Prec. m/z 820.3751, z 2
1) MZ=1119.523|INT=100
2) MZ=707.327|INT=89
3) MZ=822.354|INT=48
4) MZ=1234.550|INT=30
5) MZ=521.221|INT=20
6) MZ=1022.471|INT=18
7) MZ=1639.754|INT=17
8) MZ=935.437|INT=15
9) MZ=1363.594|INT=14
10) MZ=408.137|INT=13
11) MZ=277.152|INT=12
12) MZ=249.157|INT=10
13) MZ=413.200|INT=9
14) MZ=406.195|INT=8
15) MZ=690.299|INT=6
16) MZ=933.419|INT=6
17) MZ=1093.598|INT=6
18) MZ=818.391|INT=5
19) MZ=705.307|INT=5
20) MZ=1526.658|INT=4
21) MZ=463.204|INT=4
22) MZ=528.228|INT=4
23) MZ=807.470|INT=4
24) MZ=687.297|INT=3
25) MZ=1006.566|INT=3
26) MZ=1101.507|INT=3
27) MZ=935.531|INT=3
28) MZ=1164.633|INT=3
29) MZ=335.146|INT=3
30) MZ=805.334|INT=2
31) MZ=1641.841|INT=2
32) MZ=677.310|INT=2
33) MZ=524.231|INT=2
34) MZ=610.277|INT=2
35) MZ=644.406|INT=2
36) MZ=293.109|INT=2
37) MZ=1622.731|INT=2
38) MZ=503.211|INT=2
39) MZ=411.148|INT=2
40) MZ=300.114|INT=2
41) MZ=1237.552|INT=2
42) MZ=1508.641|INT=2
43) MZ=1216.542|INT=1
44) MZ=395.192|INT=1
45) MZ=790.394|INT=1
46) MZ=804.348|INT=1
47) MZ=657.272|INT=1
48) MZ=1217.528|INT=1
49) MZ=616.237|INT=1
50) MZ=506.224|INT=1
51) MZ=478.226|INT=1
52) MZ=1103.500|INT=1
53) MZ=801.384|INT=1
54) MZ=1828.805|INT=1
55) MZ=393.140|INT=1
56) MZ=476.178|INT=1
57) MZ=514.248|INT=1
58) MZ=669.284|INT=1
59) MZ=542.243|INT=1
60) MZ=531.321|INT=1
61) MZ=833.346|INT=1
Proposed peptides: {"LYEDPSIDPFQC(+57.02)R": "99%"}
Modifications: carbamidomethylation on C12 | Taxon: Mus musculus | Precursor neutral mass: 1638.736 Da | Residues whose order the peaks leave open: C12-R13
Fragment matches: 249.157 [a2] | 277.152 [b2] | 335.146 [y2] | 406.195 [b3] | 408.137 [int. YED] | 413.200 [int. DPSI] | 463.204 [y3] | 503.211 [b4-H2O] | 521.221 [b4] | 610.277 [y4] | 677.310 [a6] | 687.297 [b6-H2O] | 690.299 [y5-NH3] | 705.307 [b6] | 707.327 [y5] | 790.394 [a7] | 804.348 [y6-H2O] | 805.334 [y6-NH3] | 818.391 [b7] | 822.354 [y6] | 933.419 [b8] | 935.437 [y7] | 1022.471 [y8] | 1101.507 [y9-H2O] | 1119.523 [y9] | 1216.542 [y10-H2O] | 1217.528 [y10-NH3] | 1234.550 [y10] | 1363.594 [y11] | 1508.641 [y12-H2O] | 1526.658 [y12]

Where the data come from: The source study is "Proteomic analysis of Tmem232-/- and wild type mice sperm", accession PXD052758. Biological source: Mus musculus. Recorded for this sample: material: sperm from caudal epididymis; time: 8 weeks old; multiplexed genotypes: Tmem232 knockout and wild type. The peptides result from digestion with trypsin. The instrument used was timsTOF Pro. Note that fragments of known charge are reported as if singly charged.